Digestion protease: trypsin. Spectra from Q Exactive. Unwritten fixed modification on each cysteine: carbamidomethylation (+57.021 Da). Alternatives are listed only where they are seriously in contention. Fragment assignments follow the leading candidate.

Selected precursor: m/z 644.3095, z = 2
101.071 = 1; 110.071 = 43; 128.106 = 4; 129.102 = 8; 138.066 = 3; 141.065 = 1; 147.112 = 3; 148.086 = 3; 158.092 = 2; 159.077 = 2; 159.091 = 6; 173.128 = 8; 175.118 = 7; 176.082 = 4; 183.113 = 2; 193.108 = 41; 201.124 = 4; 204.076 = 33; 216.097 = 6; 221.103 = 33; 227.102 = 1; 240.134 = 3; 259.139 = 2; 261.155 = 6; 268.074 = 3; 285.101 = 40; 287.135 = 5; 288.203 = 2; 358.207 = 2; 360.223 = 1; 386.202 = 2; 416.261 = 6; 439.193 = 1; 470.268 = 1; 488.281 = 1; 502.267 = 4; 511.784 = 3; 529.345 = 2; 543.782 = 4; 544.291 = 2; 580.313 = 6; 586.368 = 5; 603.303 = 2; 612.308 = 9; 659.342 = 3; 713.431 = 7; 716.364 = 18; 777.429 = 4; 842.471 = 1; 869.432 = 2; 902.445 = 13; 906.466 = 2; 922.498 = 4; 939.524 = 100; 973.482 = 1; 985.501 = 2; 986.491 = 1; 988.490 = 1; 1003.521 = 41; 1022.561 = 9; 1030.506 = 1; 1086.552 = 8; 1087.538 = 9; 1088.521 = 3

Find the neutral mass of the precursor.
1286.604 Da, where the mass equals 2 times (m/z − 1.00728).

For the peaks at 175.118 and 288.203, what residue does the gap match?
Observed 113.085, residue mass 113.084, matched to leucine or isoleucine (L/I).

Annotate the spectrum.
175.118	y1 +R
288.203	y2 +L
416.261	y3 +Q
529.345	y4 +L
777.429	y6 +TM[+15.9949]
906.466	y7 +E
1003.521	y8 +P
502.267	y8²⁺
285.101	b2 +HM[+15.9949]
158.092	y1-NH3
713.431	y6-CH4SO
842.471	y7-CH4SO
939.524	y8-CH4SO
985.501	y8-H2O
986.491	y8-NH3
470.268	y8-CH4SO²⁺
1086.552	y9-CH4SO
221.103	b2-CH4SO
612.308	precursor-CH4SO²⁺
101.071	imm. Q
110.071	imm. H

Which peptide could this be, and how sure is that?
1. HM[+15.9949]PETM[+15.9949]LQLR, probability 90%

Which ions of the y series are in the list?
y1, y2, y3, y4, y6, y7 and y8.

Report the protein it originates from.
Guanylate cyclase (MEDL_20073, A0A8S3RGD5), residues 1523 to 1532.

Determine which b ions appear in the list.
b2.